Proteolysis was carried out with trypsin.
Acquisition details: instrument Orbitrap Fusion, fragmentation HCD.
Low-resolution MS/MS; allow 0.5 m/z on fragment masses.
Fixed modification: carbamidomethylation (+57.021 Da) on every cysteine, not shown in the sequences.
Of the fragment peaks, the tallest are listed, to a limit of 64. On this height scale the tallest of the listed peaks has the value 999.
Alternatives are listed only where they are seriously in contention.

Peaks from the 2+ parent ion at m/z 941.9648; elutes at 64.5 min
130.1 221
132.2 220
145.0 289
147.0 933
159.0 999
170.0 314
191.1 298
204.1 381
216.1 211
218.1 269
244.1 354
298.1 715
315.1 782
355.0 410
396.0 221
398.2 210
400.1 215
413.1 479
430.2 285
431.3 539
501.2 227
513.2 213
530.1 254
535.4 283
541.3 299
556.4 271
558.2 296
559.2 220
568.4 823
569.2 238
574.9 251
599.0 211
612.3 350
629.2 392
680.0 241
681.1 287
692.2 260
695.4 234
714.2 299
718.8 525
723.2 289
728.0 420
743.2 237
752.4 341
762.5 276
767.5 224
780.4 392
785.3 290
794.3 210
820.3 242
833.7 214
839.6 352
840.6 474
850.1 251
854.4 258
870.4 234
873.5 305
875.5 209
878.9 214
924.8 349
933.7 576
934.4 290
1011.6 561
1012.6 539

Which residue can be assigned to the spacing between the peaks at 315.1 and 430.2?
Gap: 115.1 | Match: aspartate (D) | Residue mass: 115.0

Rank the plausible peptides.
1) WQDQAGWATSAIHNVAK [0.99]

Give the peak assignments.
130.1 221 y1-NH3
132.2 220 ?
145.0 289 ?
147.0 933 y1
159.0 999 ?
170.0 314 ?
191.1 298 ?
204.1 381 ?
216.1 211 ?
218.1 269 y2
244.1 354 ?
298.1 715 b2-NH3
315.1 782 b2
355.0 410 ?
396.0 221 ?
398.2 210 ?
400.1 215 ?
413.1 479 b3-NH3 or y4-H2O
430.2 285 b3
431.3 539 y4
501.2 227 ?
513.2 213 ?
530.1 254 a4
535.4 283 ?
541.3 299 b4-NH3
556.4 271 ?
558.2 296 b4
559.2 220 ?
568.4 823 y5
569.2 238 y5 M+1
574.9 251 ?
599.0 211 ?
612.3 350 b5-NH3
629.2 392 b5
680.0 241 ?
681.1 287 ?
692.2 260 ?
695.4 234 ?
714.2 299 ?
718.8 525 ?
723.2 289 ?
728.0 420 ?
743.2 237 ?
752.4 341 y7
762.5 276 ?
767.5 224 ?
780.4 392 ?
785.3 290 ?
794.3 210 ?
820.3 242 ?
833.7 214 ?
839.6 352 y8
840.6 474 ?
850.1 251 ?
854.4 258 b7-H2O
870.4 234 ?
873.5 305 ?
875.5 209 ?
878.9 214 ?
924.8 349 ?
933.7 576 ?
934.4 290 ?
1011.6 561 y10
1012.6 539 ?

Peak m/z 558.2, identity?
The ion observed at m/z 558.2 is b4. It represents the first 4 residues (WQDQ), charge 1+.